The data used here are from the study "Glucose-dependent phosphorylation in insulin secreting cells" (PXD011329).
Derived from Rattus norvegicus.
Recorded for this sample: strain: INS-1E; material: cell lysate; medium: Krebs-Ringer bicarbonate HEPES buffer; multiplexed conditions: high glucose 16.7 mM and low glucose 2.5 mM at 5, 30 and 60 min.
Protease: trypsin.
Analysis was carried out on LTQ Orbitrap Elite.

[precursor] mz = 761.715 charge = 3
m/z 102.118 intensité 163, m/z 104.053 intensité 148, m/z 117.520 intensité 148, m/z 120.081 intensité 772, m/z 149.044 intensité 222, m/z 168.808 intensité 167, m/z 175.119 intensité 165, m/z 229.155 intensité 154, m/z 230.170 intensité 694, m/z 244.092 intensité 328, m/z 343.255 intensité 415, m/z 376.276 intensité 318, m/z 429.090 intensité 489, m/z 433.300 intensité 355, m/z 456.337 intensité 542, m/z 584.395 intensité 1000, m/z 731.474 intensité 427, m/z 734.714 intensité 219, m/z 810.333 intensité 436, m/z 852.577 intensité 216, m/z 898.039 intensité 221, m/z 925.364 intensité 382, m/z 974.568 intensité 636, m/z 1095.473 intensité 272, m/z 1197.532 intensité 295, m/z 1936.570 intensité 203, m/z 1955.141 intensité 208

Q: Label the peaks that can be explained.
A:
y1 175.12
y6 810.33
y7 925.36
y9 1095.47
b1 343.26
b2 456.34
b3 584.40
b4 731.47
b6 974.57
imm M 104.05
imm F 120.08

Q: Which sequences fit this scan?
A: (tmt)-LLQFQDLTGIDSMEQC(cam)R (near certain, 99%)

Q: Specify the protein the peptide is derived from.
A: FAS-associated factor 2 (rCG_24095, A6KAX8), residues 17 to 33 (not unique: other genes encoding it, 1).

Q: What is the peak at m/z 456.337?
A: Peak at m/z 456.337, assigned b2: the first 2 residues (LL), charge 1+.

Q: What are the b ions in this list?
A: b1, b2, b3, b4 and b6.

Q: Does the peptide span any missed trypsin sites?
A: Zero missed sites.